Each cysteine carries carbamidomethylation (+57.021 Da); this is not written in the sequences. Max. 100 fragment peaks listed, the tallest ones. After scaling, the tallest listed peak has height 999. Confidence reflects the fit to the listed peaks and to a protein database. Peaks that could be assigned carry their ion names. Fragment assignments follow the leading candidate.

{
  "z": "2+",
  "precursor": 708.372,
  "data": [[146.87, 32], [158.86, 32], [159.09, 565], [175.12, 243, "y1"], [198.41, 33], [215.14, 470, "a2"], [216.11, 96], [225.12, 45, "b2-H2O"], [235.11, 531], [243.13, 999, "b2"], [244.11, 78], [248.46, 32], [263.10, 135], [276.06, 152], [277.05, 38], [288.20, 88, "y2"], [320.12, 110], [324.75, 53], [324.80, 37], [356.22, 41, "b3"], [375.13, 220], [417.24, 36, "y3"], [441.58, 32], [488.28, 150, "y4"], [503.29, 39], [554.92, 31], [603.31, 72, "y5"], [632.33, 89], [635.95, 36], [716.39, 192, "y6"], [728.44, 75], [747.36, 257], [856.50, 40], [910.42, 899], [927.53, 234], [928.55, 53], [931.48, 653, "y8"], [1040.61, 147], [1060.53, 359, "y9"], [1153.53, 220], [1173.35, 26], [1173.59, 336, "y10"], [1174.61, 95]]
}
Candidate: IELESQLDAELR
Reliability: firm
Monoisotopic mass: 1414.7304 Da; Explained intensity: 45%; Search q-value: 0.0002; Precursor neutral mass: 1414.729 Da; Order not fixed by the main ion series: I1-E2, S5-Q6

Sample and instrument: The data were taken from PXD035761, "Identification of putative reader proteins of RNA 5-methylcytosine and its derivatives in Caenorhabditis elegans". Biological source: Caenorhabditis elegans. The sample: material: whole worm lysate, RNA bait pulldown; time: gravid adult; medium: NGM plates with E. coli HB101. The protease here was trypsin. These spectra were measured on Q Exactive. The peak lists were processed by MaxQuant, which moves fragments of known charge to their 1+ m/z.